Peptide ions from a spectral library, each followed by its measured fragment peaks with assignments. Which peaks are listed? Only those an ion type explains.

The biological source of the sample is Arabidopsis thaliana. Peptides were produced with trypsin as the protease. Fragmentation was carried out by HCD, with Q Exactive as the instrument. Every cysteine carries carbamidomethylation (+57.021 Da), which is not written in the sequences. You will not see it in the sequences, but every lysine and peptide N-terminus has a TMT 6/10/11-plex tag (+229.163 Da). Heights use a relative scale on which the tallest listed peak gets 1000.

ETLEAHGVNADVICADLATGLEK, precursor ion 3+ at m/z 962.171
• 110.071 — 319 (imm H)
• 230.169 — 809 (tag ion)
• 376.272 — 387 (y1)
• 455.745 — 224 (b6²⁺)
• 484.255 — 375 (b7²⁺)
• 590.814 — 240 (b9²⁺)
• 626.320 — 207 (b10²⁺)
• 675.422 — 217 (y4)
• 683.833 — 1000 (b11²⁺)
• 702.390 — 263 (b4)
• 733.388 — 330 (b12²⁺)
• 773.435 — 349 (b5)
• 847.509 — 243 (y6)
Assignment confidence: 99%

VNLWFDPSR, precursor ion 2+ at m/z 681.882
• 112.089 — 45 (imm R-NH3)
• 120.083 — 238 (imm F)
• 157.099 — 46 (int PS-CO)
• 158.096 — 40 (y1-NH3)
• 159.095 — 88 (imm W)
• 175.122 — 369 (y1)
• 185.096 — 65 (int PS)
• 230.173 — 613 (tag ion)
• 245.130 — 62 (y2-NH3)
• 301.249 — 119 (a1)
• 329.241 — 135 (b1)
• 341.198 — 86 (y3-H2O)
• 342.185 — 107 (y3-NH3)
• 359.209 — 1000 (y3)
• 443.288 — 167 (b2)
• 444.284 — 35 (b2 13C)
• 457.217 — 32 (y4-NH3)
• 474.239 — 29 (y4)
• 528.380 — 107 (a3)
• 556.375 — 193 (b3)
• 557.370 — 34 (b3 13C)
• 603.294 — 27 (y5-H2O)
• 714.463 — 41 (a4)
• 742.465 — 122 (b4)
• 889.528 — 56 (b5)
• 1004.552 — 259 (b6)
• 1034.525 — 42 (y8)
Assignment confidence: 99%

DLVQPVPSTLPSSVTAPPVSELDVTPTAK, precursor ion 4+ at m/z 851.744
• 157.099 — 84 (int PS-CO)
• 185.095 — 80 (int PS)
• 230.174 — 344 (tag ion)
• 294.188 — 82 (int PVP)
• 323.213 — 151 (y4²⁺)
• 364.738 — 92 (y5-H2O²⁺)
• 376.282 — 319 (y1)
• 381.220 — 157 (int PVPS)
• 447.320 — 179 (y2)
• 458.287 — 98 (b2)
• 543.281 — 102 (int PSSVTA)
• 548.368 — 216 (y3)
• 557.359 — 316 (b3)
• 645.421 — 1000 (y4)
• 685.418 — 967 (b4)
• 746.476 — 330 (y5)
• 782.471 — 159 (b5)
• 791.951 — 379 (y13²⁺)
• 792.466 — 258 (y13²⁺ 13C)
• 845.541 — 138 (y6)
• 881.542 — 914 (b6)
• 960.574 — 171 (y7)
• 1279.776 — 193 (b10)
Assignment confidence: 99%

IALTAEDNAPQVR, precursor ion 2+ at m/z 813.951
• 175.118 — 505 (y1)
• 230.169 — 1000 (tag ion)
• 315.258 — 335 (a1)
• 343.252 — 328 (b1)
• 414.290 — 363 (b2)
• 482.271 — 202 (y4-NH3)
• 499.294 — 146 (y4)
• 527.374 — 201 (b3)
• 570.334 — 72 (y5)
• 628.420 — 123 (b4)
• 667.349 — 78 (y6-NH3)
• 684.374 — 472 (y6)
• 699.461 — 128 (b5)
• 799.393 — 85 (y7)
• 804.942 — 69 (precursor-H2O²⁺)
• 943.525 — 248 (b7)
• 999.478 — 101 (y9)
• 1057.565 — 152 (b8)
• 1100.534 — 193 (y10)
• 1128.601 — 133 (b9)
• 1284.644 — 392 (y12)
• 1452.763 — 72 (b12)
Assignment confidence: 99%

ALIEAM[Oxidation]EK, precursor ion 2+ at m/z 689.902
• 230.169 — 373 (tag ion)
• 273.211 — 116 (a1)
• 301.206 — 235 (b1)
• 376.274 — 139 (y1)
• 386.295 — 53 (a2)
• 414.289 — 248 (b2)
• 499.377 — 51 (a3)
• 505.317 — 72 (y2)
• 527.373 — 147 (b3)
• 588.352 — 89 (y3-CH4SO)
• 628.423 — 45 (a4)
• 656.415 — 160 (b4)
• 657.902 — 1000 (precursor-CH4SO²⁺)
• 659.389 — 124 (y4-CH4SO)
• 680.898 — 13 (precursor-H2O²⁺)
• 699.462 — 16 (a5)
• 723.385 — 16 (y4)
• 727.453 — 99 (b5)
• 788.431 — 141 (y5-CH4SO)
• 810.487 — 44 (b6-CH4SO)
• 852.427 — 21 (y5)
• 901.516 — 100 (y6-CH4SO)
• 939.530 — 44 (b7-CH4SO)
• 965.518 — 13 (y6)
• 1014.598 — 76 (y7-CH4SO)
Assignment confidence: 99%